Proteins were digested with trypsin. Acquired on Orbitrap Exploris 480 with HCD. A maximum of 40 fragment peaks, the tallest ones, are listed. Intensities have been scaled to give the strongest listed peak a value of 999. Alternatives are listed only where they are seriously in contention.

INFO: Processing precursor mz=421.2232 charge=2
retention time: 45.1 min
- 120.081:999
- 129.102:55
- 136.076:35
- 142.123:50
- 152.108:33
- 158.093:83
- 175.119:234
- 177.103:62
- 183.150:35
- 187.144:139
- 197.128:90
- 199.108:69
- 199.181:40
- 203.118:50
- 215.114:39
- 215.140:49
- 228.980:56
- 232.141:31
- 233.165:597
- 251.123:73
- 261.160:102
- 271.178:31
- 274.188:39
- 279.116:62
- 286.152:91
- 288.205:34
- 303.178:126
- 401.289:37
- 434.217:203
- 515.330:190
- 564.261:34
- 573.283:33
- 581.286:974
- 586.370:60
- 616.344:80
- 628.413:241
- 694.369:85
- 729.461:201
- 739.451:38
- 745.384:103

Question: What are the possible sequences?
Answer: FIFMAGR
Probability: 0.99

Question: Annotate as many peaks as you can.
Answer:
- Imm-F, 120.081
- y1-NH3+, 158.093
- y1+, 175.119
- y2-NH3+, 215.114
- y2+, 232.141
- a2+, 233.165
- int. FM-CO, 251.123
- b2+, 261.160
- int. FM, 279.116
- y3-NH3+, 286.152
- y3+, 303.178
- y4+, 434.217
- y5-NH3+, 564.261
- y5+, 581.286
- y6+, 694.369

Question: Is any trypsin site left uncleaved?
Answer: None present.

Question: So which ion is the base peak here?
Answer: The identity of the m/z 120.081 peak is Imm-F: the immonium ion of phenylalanine.